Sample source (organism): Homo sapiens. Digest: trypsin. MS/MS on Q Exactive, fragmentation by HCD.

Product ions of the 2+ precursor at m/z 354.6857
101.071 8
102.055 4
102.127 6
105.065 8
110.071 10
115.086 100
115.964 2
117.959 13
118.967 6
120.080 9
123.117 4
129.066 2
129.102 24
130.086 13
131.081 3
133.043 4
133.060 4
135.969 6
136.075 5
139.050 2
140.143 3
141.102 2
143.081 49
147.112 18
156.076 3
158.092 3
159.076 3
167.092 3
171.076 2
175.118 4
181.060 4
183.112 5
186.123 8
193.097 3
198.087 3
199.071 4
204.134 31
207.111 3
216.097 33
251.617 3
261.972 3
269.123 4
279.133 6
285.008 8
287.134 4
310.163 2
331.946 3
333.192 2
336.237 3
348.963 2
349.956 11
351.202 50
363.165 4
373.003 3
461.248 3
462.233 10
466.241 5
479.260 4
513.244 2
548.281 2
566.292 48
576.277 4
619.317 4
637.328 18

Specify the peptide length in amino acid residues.
A total of 7 residues.

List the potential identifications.
AASQFGK
ID confidence: 0.99

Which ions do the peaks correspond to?
a2: 115.086
y3: 351.202
b2: 143.081
y5: 566.292
SQ internal: 216.097
y2: 204.134
y1-H2O: 129.102
y6: 637.328
y1: 147.112
y1-NH3: 130.086
y4-NH3: 462.233
F immonium: 120.080
Q immonium: 101.071
y2-H2O: 186.123
y6-H2O: 619.317
SQF internal: 363.165
y4: 479.260
ASQ-H2O internal: 269.123
ASQ internal: 287.134
y4-H2O: 461.248
AS internal: 159.076
SQ-H2O internal: 198.087
AS-CO internal: 131.081
y6-H2O++: 310.163
y3-H2O: 333.192
y5-H2O: 548.281

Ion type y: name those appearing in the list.
y1, y2, y3, y4, y5 and y6.

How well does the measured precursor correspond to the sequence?
Error -4.8 ppm vs. calculated m/z 354.6874.

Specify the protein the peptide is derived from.
Suprabasin (SBSN, Q6UWP8), residues 357 to 363.